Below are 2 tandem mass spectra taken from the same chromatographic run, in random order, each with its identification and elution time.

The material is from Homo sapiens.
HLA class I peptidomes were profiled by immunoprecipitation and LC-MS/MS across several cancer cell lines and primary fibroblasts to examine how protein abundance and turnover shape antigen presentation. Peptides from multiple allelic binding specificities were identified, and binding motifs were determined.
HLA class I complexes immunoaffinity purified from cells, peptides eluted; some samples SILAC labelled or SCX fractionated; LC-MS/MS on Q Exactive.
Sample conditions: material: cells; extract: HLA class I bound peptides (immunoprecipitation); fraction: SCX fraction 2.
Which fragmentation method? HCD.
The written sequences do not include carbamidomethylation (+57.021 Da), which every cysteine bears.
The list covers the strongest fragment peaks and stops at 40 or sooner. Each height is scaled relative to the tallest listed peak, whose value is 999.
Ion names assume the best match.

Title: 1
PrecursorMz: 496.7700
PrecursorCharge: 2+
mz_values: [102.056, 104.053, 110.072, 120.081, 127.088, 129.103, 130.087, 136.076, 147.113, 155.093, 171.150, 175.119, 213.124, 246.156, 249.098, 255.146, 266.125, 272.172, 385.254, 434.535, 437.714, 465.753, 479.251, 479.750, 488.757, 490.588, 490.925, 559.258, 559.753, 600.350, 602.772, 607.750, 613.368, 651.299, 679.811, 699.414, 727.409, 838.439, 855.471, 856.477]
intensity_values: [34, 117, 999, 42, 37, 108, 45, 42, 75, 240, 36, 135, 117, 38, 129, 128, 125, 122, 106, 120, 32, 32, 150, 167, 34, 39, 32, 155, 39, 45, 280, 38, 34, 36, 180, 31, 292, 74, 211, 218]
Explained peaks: y1 175.119, y2 272.172, y3 385.254, y5 613.368, y6 727.409, y7 855.471, b2 266.125, y2-NH3 255.146, y7-NH3 838.439, b2-NH3 249.098, imm. H 110.072, y7 isotope 856.477
Top candidate: HQNVQ[+0.9840]LPR
Posterior probability: 95%
Other possibilities: -
Elution time: 55.5 minutes

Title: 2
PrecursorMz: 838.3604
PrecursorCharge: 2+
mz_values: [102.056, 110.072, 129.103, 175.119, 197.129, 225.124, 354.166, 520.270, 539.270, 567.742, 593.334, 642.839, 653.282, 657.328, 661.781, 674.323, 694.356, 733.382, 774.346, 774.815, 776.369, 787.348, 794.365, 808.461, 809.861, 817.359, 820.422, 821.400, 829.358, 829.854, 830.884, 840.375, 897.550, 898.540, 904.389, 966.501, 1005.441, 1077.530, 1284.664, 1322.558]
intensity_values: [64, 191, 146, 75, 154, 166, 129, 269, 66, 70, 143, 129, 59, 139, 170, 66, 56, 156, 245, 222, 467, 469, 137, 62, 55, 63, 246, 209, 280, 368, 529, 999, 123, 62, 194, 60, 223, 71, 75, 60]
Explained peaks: y4 520.270, y5 657.328, y6 817.359, y7 904.389, y8 1005.441, y9 2+ 567.742, y11 1322.558, y11 2+ 661.781, b2 225.124, b3 354.166, y1-H2O 129.103, y13-NH3 2+ 774.346, b6-H2O 653.282, a2 197.129, prec-H2O 2+ 829.358, prec-NH3 2+ 829.854, imm. E 102.056, imm. H 110.072
Top candidate: [-17.0265]-QIESTETSCHGCRK
Posterior probability: 99%
Other possibilities: -
Elution time: 40.6 minutes